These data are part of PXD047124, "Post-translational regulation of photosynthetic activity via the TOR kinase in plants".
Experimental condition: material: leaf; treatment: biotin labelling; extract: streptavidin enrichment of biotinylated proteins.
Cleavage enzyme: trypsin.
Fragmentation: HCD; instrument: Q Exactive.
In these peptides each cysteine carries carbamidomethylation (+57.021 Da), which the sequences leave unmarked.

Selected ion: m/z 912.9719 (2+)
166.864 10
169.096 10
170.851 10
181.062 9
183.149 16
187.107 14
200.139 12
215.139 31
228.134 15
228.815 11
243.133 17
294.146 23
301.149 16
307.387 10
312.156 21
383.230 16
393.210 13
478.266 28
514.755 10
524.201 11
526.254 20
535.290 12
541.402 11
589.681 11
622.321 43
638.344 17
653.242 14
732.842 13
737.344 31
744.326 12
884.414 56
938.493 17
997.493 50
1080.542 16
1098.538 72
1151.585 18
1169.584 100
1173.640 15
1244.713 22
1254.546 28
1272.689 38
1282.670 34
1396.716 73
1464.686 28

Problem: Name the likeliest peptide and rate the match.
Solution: ELSLNLGTLFDSGPSFK
Probability correct: 98%

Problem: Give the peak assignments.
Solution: 478.266 (y4); 535.290 (y5); 622.321 (y6); 737.344 (y7); 884.414 (y8); 997.493 (y9); 1098.538 (y10); 243.133 (b2); 1080.542 (y10-H2O); 312.156 (b3-H2O); 215.139 (a2)

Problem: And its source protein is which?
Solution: Uncharacterized protein LOC104213483 (LOC104213483, A0A1U7V8L7, Nicotiana sylvestris), residues 39 to 55.

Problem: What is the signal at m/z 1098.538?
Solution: At m/z 1098.538: y10, corresponding to the last 10 residues (TLFDSGPSFK), charge 1+.

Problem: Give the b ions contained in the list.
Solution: b2.